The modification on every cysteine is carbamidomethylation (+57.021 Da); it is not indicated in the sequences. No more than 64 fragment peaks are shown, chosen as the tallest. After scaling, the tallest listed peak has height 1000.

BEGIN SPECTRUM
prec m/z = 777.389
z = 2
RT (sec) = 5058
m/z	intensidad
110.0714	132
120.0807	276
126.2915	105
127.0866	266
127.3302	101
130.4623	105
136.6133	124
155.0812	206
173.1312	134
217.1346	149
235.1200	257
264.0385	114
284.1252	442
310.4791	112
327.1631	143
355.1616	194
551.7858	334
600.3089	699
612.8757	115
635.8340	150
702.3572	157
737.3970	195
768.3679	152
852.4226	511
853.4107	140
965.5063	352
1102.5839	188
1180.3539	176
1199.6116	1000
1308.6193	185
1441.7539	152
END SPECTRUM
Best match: GPEAPHIDYTQLGR (confidence 0.99)
Mods: none
Molecular formula: C68H104N20O22
Calculated mass: 1552.7634 Da
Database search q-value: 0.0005
From protein: Band 3 anion transport protein (SLC4A1, P02730)
Species: Homo sapiens
Observed mass: 1552.763 Da
Assigned peaks:
m/z 737.3970: y6
m/z 852.4226: y7 +D
m/z 965.5063: y8 +I
m/z 1102.5839: y9 +H
m/z 551.7858: y9++
m/z 1199.6116: y10 +P
m/z 600.3089: y10++
m/z 635.8340: y11++ +A
m/z 155.0812: b2 +GP
m/z 284.1252: b3 +E
m/z 355.1616: b4 +A
m/z 702.3572: b7 +PHI
m/z 127.0866: a2
m/z 235.1200: PH internal
m/z 110.0714: Imm-H

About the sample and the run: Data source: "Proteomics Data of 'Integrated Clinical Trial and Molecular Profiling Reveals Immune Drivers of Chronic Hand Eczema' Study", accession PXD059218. Sample from Homo sapiens. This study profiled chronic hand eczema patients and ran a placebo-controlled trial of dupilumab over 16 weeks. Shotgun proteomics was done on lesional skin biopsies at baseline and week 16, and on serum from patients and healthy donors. Conditions of this sample: material: skin. Digested with trypsin. Setup: Orbitrap Exploris 480, HCD.